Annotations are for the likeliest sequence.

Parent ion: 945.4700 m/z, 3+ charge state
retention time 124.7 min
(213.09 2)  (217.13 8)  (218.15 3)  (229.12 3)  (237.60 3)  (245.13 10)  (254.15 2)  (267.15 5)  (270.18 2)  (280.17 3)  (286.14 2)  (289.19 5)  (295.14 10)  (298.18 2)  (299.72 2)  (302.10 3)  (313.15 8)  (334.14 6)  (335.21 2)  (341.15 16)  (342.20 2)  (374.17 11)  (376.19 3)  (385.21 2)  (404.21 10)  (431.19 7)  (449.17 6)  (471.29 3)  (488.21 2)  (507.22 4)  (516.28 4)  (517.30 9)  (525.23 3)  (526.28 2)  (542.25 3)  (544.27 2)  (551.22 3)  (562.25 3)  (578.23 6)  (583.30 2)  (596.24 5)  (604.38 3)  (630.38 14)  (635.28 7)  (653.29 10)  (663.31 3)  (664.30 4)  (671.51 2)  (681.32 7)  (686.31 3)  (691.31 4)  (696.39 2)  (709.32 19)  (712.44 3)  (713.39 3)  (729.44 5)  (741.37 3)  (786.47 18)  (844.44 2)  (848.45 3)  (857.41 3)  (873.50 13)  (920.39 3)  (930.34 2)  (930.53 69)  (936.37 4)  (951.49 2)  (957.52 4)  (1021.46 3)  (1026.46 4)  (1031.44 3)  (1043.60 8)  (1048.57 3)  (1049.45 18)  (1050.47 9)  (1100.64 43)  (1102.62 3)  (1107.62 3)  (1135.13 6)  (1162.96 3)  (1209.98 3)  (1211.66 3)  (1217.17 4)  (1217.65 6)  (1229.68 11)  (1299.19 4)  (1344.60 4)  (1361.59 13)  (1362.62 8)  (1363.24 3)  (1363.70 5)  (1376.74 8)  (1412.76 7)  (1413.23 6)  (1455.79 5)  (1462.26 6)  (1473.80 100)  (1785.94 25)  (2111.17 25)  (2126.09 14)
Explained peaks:
y2: 218.15
y3: 289.19
y4: 404.21
y5: 517.30
y6: 630.38
y7: 729.44
y8: 786.47
y9: 873.50
y10: 930.53
y11: 1043.60
y12: 1100.64
y13: 1229.68
y14: 1376.74
y15: 1473.80
y18: 1785.94
y19(2+): 957.52
y21: 2126.09
b2: 295.14
b5: 596.24
b6: 709.32
b9: 1049.45
b12: 1361.59
y13-18: 1211.66
y15-18: 1455.79
b5-18: 578.23
b6-18: 691.31
b9-18: 1031.44
b12-17: 1344.60
a2: 267.15
a6: 681.32
a9: 1021.46
internal PD: 213.09
internal PF-28: 217.13
internal DL: 229.12
internal PF: 245.13
internal GVI: 270.18
internal GED: 302.10
internal QPS: 313.15
internal FGE: 334.14
internal PDQ: 341.15
internal IID: 342.20
internal PFE: 374.17
internal PFEG: 431.19
internal FGED: 449.17
internal PDQPS: 525.23
internal PDQPSQ: 653.29
internal PSQPFE: 686.31
Best candidate: FFGEDLPDQPSQPFEGLGSGVIIDAAK (0.99)
Formula: C129H192N30O42
Precursor error: +2.5 ppm
Observed mass: 2833.388 Da
Order not fixed by the main ion series: G3-D5, P7-D8, P10-Q12, A26-K27

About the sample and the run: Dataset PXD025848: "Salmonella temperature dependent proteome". Source species: Salmonella enterica subsp. enterica serovar Typhimurium str. 14028S. Experimental condition: strain: 14028s (NCTC 12023); genotype: wild type; material: whole cell lysate; treatment: growth temperature 20 °C; medium: LB medium. Proteins were digested with trypsin. Source instrument: Q Exactive.